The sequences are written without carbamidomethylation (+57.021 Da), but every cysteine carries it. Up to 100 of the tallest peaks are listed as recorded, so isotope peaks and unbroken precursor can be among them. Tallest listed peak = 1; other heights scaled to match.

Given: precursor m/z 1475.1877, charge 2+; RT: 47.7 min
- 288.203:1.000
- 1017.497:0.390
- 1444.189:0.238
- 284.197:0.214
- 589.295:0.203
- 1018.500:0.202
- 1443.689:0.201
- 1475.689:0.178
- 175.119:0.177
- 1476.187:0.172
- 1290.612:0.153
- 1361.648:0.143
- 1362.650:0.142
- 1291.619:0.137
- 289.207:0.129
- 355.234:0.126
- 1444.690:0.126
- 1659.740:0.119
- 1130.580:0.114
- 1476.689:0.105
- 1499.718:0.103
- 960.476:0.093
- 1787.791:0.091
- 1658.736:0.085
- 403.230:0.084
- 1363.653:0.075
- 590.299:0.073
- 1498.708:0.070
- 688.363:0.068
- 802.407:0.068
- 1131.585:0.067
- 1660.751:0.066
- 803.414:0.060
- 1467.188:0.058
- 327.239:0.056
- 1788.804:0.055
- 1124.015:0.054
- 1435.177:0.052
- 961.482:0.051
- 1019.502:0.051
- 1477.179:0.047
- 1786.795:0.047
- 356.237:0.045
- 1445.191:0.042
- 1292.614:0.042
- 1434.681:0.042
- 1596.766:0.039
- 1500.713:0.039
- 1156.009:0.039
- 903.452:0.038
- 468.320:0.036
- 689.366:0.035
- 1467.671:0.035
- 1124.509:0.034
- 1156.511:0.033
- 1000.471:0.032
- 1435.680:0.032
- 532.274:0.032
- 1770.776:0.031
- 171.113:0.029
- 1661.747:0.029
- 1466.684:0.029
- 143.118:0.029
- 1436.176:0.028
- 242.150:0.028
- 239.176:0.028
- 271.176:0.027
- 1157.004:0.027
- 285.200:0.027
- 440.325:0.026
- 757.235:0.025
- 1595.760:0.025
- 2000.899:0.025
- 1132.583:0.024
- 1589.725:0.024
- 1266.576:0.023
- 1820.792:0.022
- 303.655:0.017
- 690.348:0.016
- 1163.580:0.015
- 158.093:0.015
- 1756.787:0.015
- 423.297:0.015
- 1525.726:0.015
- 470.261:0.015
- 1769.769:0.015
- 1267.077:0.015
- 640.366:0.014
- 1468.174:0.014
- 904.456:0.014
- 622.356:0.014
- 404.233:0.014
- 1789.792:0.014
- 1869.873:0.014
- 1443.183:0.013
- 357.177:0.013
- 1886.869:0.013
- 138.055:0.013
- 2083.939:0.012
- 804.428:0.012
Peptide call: GLLALGDYM[Oxidation]NVQCHACIGGTNVGEDIR [near certain, 99%]
Elemental formula: C122H197N37O42S3
Precursor mass error: +1.0 ppm
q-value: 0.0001
Source protein: Eukaryotic initiation factor 4A-III (EIF4A3, P38919)
Protein's organism: Homo sapiens
Residues whose order the peaks leave open: G1-L2, G6-D7, Y8-V11
Explained peaks: 288.203 y2, 1017.497 y10, 284.197 b3, 589.295 y5, 1018.500 y10 M+1, 175.119 y1, 1290.612 y12, 1361.648 y13, 1362.650 y13 M+1, 1291.619 y12 M+1, 289.207 y2 M+1, 355.234 b4, 1659.740 y15 M+1, 1130.580 y11, 1499.718 y14 M+1, 960.476 y9, 1787.791 y16 M+1, 1658.736 y15, 403.230 y3, 1363.653 y13 M+2, 590.299 y5 M+1, 1498.708 y14, 688.363 y6, 802.407 y7, 1131.585 y11 M+1, 1660.751 y15 M+2, 803.414 y7 M+1, 1467.188 prec-17^2 M+1, 327.239 a4, 1788.804 y16 M+2, 961.482 y9 M+1, 1019.502 y10 M+2, 1786.795 y16, 356.237 b4 M+1, 1292.614 y12 M+2, 1596.766 b15-64 M+1, 1500.713 y14 M+2, 903.452 y8, 468.320 b5, 689.366 y6 M+1, 532.274 y4, 1770.776 y16-17 M+1, 171.113 b2, 1661.747 y15 M+3, 1466.684 prec-17^2, 143.118 a2, 242.150 int(ALG), 271.176 y2-17, 285.200 b3 M+1, 440.325 a5, 1595.760 b15-64, 1132.583 y11 M+2, 1163.580 b11, 158.093 y1-17, 1769.769 y16-17, 640.366 b7, 904.456 y8 M+1, 622.356 b7-18, 404.233 y3 M+1, 1789.792 y16 M+3, 1443.183 prec-64^2, 357.177 int(ALGD)

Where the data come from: Sample details: material: SDS-PAGE gel band of immunoprecipitate; treatment: immunoprecipitation with monoclonal antibody; extract: antibody pull-down, in-gel digest. Peptides were produced with trypsin as the protease. Peptide fragmentation: HCD.